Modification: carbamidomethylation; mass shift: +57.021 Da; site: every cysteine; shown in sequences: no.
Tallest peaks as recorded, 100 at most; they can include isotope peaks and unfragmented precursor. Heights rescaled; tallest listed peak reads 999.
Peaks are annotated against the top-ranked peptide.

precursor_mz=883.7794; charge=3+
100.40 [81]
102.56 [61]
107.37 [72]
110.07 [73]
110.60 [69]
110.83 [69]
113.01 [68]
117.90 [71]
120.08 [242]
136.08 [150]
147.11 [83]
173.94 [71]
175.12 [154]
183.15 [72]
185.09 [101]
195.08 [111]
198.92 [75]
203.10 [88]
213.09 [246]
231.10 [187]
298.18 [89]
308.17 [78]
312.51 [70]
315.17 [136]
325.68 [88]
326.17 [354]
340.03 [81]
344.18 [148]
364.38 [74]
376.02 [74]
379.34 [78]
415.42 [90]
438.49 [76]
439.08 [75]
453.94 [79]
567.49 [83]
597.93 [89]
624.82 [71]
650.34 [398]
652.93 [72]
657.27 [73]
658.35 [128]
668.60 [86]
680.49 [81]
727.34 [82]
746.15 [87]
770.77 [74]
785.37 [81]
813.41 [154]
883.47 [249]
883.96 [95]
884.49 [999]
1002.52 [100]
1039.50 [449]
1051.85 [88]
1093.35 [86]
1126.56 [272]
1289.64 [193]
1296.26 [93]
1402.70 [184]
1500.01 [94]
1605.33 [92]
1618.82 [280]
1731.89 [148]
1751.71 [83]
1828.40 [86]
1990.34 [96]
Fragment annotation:
y1+ 175.12
y6+ 650.34
y6++ 325.68
y7+ 813.41
y9+ 1039.50
y10+ 1126.56
y12+ 1402.70
b2+ 231.10
b3+ 344.18
b6+ 658.35
b2-H2O+ 213.09
b3-H2O+ 326.17
a2+ 203.10
internal INS 315.17
imm H 110.07
imm F 120.08
imm Y 136.08
First choice: (ac)-STLINSLFLTDLYSPEYPGPSHR
Reliability: strong, 90%
PTMs: acetylation on the N-terminus
Error: +1.6 ppm
Share of listed intensity explained: 38%
Bonds covered: 9 of 22
Species: Homo sapiens
Observed mass: 2648.316 Da
Residues the ladder does not order: S1-T2, I4-S6, L7-D11, L12-Y13, P15-E16, P18-H22

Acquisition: The biological source of the sample is Homo sapiens. Digest: trypsin. Fragmentation: HCD.